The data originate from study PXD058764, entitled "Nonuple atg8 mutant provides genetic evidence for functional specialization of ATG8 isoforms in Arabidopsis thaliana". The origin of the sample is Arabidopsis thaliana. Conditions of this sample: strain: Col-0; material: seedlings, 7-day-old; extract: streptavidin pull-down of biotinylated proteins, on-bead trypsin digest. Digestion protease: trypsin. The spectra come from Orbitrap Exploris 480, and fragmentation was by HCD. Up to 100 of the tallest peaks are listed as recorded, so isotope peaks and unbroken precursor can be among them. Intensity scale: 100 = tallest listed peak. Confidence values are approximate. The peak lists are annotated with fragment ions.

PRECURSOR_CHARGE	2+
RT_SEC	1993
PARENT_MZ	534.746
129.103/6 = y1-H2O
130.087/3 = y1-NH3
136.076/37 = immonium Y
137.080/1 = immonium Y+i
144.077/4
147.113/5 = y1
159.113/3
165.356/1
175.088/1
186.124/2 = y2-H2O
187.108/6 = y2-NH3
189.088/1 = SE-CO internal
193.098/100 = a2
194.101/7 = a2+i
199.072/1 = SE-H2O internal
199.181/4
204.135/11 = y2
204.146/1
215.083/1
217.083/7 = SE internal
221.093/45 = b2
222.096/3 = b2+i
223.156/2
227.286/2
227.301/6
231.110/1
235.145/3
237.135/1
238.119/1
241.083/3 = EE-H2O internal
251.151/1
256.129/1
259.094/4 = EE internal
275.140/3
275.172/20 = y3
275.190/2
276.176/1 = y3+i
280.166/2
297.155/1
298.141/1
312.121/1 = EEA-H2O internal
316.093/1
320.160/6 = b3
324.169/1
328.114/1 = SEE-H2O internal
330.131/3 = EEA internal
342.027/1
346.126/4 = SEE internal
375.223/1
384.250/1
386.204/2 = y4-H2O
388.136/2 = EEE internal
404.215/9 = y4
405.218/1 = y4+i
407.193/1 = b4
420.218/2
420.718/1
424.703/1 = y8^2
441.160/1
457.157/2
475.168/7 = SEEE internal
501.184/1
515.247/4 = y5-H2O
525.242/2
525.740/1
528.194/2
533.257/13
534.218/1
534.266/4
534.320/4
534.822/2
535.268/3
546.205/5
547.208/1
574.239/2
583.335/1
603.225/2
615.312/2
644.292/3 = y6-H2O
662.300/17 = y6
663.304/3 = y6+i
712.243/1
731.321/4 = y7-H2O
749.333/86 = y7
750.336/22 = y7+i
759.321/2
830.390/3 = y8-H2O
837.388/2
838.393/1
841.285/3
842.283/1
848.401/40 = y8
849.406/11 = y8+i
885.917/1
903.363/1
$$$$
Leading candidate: GYVSEEEAGK
Estimated confidence: high, 99%
Formula: C45H69N11O19
Share of listed intensity explained: 82%
Bond coverage: 7 of 9
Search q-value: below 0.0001
Order not fixed by the main ion series: G1-Y2